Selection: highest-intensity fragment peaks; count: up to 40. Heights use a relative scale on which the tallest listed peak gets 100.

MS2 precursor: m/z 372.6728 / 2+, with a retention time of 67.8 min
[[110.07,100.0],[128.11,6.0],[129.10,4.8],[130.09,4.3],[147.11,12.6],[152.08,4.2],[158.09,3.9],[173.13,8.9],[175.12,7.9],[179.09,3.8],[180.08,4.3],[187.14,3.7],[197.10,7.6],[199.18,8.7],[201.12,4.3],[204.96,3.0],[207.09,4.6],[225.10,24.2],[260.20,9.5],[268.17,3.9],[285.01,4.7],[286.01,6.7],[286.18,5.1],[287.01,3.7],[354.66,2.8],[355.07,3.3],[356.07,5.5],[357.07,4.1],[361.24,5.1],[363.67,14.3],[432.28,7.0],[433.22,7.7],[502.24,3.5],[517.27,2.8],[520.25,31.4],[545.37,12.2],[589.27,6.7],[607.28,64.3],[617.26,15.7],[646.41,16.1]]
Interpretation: HSSGGGSR
Estimated probability: 98%
PTMs: none | Calculated monoisotopic mass: 743.3311 Da | Precursor mass error: -0.0 ppm | Share of listed intensity explained: 61% | Backbone bonds with an ion: 4 of 7 | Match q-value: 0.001 | Protein's organism: Homo sapiens | Observed mass: 743.331 Da | Order not fixed by the main ion series: G4-S7
Annotated peaks: y1 (175.12) | y5 (433.22) | y6 (520.25) | y7 (607.28) | b2 (225.10) | y1-NH3 (158.09) | y6-H2O (502.24) | y7-H2O (589.27) | b2-H2O (207.09) | a2 (197.10) | p-H2O++ (363.67) | Imm-H (110.07)

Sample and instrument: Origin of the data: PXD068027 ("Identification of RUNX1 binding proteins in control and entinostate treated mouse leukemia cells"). The biological source of the sample is Mus musculus. Conditions of this sample: strain: CM+ leukemia cells (Cbfb+/56M, Mx1-Cre+), mixed C57BL/6;129S background; material: leukemia cells, nuclear lysate; health: acute myeloid leukemia; treatment: vehicle (DMSO); time: 24 h; extract: anti-RUNX1 immunoprecipitation. Proteins were cut into peptides with trypsin. Spectra from Orbitrap Fusion Lumos, fragmentation method HCD.